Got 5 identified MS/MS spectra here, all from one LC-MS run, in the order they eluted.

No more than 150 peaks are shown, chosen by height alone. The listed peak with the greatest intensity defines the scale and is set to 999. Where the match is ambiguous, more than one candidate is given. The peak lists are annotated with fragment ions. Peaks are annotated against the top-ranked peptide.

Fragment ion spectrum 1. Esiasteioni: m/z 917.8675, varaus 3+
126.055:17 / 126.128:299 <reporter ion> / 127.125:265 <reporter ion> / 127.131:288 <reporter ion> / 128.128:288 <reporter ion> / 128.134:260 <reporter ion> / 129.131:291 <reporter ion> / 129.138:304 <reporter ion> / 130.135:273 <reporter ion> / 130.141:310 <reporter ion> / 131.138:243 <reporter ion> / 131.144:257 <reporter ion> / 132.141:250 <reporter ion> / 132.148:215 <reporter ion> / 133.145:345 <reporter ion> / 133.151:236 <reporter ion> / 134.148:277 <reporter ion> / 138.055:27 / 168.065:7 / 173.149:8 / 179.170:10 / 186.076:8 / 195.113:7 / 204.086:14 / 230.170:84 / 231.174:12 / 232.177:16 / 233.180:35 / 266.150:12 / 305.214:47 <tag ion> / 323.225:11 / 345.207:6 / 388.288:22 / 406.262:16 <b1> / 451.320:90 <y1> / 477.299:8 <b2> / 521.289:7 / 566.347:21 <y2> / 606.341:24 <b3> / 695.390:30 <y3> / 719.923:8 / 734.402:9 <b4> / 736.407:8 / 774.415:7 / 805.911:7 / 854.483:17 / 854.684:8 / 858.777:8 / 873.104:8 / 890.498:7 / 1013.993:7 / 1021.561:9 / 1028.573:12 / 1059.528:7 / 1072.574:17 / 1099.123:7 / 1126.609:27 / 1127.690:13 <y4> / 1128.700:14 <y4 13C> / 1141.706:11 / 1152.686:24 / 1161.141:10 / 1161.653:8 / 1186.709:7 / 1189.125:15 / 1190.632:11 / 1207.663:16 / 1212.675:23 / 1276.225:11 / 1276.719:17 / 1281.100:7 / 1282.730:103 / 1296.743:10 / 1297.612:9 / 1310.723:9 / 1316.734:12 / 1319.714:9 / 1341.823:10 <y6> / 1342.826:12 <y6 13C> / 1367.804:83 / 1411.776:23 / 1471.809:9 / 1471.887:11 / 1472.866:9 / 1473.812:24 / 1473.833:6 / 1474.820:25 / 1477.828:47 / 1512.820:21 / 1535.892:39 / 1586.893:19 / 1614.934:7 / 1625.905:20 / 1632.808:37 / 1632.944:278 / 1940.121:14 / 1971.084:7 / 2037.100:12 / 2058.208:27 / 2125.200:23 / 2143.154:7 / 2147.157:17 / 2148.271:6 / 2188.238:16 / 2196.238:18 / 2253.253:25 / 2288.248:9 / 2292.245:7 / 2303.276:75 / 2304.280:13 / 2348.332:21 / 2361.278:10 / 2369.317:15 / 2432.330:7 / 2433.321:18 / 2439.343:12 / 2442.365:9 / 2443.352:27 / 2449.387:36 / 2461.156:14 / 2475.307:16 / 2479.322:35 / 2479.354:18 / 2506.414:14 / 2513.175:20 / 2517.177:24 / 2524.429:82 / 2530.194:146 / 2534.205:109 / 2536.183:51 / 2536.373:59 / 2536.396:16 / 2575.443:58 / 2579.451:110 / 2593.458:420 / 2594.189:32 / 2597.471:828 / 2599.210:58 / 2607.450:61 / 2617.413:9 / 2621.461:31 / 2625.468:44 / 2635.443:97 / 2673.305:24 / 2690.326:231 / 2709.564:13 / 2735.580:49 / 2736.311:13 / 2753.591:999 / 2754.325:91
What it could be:
  (+304.21)-TAEQK(+304.21)DETLK(+304.21)EDK(+304.21) | fairly confident, 90%

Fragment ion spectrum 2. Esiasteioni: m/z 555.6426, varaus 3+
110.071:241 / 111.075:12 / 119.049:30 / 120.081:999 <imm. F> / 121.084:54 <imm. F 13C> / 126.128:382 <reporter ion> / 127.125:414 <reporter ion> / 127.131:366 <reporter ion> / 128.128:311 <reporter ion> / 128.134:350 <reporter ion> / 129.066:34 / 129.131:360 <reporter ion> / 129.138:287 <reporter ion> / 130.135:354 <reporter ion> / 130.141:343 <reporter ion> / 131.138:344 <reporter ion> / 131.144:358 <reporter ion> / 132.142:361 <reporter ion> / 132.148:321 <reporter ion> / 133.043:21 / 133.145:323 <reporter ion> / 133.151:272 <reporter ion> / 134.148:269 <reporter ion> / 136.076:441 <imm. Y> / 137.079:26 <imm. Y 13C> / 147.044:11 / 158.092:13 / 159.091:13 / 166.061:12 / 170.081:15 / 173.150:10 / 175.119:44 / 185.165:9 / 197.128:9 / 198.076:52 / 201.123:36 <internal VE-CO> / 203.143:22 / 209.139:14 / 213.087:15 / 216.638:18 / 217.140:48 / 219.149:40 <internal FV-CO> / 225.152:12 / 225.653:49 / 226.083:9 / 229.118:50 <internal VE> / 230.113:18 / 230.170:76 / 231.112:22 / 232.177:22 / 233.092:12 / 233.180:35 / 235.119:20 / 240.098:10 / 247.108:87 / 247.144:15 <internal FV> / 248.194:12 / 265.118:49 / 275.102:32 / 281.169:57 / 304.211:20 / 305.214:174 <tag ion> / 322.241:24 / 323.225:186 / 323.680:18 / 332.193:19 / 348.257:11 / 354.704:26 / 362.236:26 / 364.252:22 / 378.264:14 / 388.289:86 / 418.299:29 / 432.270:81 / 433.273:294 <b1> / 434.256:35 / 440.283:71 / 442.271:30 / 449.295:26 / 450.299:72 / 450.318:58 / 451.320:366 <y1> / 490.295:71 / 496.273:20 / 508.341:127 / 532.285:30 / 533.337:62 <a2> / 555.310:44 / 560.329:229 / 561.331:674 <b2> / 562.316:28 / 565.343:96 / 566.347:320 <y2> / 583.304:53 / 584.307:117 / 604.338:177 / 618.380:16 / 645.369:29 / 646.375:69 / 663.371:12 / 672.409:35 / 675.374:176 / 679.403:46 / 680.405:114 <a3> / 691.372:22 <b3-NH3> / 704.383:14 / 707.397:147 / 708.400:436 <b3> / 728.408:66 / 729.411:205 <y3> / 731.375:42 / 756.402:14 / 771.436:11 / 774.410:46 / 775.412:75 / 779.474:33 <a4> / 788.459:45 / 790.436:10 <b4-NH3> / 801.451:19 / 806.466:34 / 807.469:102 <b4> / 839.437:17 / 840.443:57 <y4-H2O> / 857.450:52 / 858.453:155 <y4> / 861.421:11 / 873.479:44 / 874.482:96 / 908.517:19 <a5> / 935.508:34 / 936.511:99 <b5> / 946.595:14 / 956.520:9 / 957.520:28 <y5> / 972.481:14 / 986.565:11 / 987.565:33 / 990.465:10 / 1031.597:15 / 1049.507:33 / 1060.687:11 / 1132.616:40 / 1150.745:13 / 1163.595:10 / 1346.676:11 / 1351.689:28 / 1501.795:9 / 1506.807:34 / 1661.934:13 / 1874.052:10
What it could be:
  (+304.21)-QQFVEYDK(+304.21) | confident, 99%
Protein match: Reticulocalbin-2 (Rcn2, Q62703)

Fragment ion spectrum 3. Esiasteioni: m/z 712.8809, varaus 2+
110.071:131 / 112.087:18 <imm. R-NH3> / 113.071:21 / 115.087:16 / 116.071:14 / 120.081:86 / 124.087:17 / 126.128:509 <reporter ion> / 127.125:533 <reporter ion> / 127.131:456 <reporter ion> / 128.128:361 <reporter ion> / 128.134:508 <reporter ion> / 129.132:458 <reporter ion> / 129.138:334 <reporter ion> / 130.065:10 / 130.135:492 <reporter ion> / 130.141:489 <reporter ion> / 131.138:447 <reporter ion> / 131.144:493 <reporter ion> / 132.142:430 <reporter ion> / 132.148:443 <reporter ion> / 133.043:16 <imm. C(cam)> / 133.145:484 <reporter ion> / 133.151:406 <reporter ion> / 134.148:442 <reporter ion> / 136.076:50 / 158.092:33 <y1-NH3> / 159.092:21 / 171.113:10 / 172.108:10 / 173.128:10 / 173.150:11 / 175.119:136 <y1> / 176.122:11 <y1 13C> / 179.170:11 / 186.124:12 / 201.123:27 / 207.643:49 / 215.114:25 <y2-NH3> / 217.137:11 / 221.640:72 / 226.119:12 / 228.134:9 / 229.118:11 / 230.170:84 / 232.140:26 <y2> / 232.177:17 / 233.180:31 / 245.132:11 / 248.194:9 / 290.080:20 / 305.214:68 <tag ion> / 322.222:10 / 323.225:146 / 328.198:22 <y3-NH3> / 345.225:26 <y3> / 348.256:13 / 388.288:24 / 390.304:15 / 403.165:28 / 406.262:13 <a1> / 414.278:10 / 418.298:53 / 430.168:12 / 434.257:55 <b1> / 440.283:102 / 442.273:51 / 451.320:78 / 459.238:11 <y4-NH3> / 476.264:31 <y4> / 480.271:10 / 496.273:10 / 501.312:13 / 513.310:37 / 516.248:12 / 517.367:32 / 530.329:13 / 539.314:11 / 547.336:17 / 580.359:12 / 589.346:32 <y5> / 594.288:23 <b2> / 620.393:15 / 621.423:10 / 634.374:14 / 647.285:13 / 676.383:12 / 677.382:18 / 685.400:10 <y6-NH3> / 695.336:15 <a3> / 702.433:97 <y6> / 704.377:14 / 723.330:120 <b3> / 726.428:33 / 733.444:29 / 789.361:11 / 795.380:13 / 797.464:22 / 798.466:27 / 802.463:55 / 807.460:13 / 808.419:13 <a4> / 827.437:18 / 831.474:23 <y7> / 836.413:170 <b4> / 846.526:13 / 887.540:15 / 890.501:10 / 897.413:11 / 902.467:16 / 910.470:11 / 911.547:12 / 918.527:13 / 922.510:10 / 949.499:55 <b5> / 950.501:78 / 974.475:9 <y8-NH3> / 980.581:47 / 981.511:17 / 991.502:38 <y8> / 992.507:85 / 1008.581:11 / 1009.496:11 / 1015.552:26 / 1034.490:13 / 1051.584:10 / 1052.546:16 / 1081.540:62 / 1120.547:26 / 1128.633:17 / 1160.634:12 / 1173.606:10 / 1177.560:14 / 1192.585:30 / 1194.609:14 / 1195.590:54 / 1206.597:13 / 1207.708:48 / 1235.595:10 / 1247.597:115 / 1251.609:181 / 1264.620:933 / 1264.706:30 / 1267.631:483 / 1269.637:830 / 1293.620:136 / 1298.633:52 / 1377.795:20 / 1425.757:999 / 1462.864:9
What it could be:
  (+304.21)-EC(+57.02)ELLMLGR | fairly confident, 90%

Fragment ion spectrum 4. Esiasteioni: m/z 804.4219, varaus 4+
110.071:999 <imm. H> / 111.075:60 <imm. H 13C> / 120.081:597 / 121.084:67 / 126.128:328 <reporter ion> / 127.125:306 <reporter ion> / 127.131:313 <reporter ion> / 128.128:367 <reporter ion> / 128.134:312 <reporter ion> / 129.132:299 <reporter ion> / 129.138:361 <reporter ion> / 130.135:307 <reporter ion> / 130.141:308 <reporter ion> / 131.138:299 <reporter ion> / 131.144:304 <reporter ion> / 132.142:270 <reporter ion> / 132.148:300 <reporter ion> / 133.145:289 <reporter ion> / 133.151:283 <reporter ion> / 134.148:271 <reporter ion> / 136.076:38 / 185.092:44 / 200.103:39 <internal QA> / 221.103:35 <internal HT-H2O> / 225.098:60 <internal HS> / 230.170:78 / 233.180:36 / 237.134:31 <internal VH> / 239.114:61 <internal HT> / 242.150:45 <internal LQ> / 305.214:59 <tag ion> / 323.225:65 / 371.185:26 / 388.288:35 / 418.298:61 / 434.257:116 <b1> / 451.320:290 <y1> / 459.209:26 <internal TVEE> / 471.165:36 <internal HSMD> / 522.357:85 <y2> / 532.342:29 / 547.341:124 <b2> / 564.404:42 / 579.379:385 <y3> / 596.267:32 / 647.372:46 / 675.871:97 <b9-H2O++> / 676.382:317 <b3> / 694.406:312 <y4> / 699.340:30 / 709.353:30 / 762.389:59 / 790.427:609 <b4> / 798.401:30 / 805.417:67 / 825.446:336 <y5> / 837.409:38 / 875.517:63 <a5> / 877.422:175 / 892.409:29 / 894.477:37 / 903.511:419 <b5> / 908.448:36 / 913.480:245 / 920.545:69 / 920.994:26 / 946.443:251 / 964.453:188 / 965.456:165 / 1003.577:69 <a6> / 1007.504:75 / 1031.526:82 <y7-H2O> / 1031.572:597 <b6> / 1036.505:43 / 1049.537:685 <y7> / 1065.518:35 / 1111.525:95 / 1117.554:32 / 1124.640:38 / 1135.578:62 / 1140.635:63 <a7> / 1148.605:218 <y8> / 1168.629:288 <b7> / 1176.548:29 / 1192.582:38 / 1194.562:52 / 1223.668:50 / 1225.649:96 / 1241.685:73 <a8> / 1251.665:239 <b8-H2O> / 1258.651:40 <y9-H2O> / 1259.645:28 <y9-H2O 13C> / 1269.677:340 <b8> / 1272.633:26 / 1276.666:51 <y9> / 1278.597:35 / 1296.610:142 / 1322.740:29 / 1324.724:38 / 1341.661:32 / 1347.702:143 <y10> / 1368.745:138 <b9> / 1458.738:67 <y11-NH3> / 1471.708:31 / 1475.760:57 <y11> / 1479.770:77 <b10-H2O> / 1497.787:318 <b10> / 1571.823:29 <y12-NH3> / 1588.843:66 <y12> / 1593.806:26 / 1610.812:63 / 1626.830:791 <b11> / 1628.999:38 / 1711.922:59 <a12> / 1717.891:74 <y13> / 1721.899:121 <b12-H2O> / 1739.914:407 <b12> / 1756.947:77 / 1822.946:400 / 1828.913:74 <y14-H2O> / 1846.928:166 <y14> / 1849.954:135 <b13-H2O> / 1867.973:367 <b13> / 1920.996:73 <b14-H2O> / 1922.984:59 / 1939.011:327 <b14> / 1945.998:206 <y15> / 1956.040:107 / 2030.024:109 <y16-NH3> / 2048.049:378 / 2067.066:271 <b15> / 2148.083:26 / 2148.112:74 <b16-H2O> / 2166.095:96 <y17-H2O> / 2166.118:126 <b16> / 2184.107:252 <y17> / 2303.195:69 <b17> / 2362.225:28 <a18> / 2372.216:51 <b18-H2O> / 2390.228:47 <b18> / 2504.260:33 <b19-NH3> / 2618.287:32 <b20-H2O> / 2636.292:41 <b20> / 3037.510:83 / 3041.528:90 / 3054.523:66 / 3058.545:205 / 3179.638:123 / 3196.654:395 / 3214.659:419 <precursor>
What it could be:
  (+304.21)-ELENLQHTVEELQAQVHSMDGAK(+304.21) | confident, 99%
Protein match: GRIP1-associated protein 1 (Gripap1, Q9JHZ4)

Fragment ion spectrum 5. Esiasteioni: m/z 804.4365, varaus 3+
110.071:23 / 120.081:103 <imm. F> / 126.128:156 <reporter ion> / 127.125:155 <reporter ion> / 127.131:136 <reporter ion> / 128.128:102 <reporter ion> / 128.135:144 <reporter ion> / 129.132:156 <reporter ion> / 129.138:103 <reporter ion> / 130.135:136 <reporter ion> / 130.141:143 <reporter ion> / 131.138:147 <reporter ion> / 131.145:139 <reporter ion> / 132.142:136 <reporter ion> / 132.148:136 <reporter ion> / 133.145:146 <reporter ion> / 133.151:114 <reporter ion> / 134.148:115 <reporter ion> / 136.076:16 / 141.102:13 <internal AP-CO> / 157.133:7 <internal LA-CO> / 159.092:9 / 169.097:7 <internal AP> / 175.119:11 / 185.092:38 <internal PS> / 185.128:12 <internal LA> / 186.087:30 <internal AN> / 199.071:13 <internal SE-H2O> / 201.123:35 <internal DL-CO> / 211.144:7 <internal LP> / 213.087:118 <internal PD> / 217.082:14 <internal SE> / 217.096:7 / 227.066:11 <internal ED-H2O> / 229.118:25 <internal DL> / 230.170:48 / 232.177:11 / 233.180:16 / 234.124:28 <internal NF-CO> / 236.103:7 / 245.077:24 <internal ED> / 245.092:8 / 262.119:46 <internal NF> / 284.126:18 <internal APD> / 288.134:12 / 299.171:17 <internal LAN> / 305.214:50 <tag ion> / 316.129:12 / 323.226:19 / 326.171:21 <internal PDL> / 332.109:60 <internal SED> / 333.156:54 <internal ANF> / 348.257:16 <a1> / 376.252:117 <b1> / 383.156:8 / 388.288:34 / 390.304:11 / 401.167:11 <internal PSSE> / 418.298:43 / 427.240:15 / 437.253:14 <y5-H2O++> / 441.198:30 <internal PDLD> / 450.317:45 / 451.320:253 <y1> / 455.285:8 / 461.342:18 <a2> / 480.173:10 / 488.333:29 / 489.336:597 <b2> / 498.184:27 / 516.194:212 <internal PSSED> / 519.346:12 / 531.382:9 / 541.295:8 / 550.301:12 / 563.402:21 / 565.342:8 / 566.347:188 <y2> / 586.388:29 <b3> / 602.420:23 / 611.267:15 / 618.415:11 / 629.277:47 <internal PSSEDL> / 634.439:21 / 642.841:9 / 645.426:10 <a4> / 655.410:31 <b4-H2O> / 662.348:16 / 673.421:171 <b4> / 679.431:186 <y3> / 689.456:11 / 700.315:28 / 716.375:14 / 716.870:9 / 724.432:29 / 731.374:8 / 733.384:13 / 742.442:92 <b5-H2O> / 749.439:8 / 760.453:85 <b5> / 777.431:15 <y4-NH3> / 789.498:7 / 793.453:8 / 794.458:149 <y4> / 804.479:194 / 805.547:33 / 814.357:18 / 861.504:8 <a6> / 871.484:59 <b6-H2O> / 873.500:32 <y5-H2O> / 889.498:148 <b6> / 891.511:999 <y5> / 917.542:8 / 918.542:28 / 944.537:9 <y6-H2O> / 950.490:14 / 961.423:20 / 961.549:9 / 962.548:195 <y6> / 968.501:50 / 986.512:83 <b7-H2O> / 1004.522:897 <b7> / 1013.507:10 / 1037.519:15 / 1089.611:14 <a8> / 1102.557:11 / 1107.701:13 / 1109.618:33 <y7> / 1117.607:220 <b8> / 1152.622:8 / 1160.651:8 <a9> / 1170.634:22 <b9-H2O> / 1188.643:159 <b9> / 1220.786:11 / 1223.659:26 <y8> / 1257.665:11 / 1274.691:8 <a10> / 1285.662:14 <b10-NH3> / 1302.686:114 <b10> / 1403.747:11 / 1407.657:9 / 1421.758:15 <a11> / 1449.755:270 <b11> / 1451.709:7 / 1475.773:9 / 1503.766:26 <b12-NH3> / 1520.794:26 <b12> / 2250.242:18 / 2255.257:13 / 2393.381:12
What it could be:
  (+304.21)-ALPSSEDLANFAPDLDK(+304.21) | confident, 99%
Protein match: Dynamin-like GTPase OPA1, mitochondrial (Opa1, Q2TA68)

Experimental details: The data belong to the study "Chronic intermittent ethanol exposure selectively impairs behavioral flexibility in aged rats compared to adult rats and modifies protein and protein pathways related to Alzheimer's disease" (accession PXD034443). The origin of the sample is Rattus norvegicus. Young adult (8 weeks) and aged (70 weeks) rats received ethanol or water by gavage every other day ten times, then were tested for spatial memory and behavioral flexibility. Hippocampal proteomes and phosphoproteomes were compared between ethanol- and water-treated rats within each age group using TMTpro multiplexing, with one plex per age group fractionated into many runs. The sample: material: hippocampus; time: young adult (8 weeks old at start); tmt mix: ethanol gavage and water gavage rats; fraction: 23. Digestion protease: trypsin. Acquired on Q Exactive HF.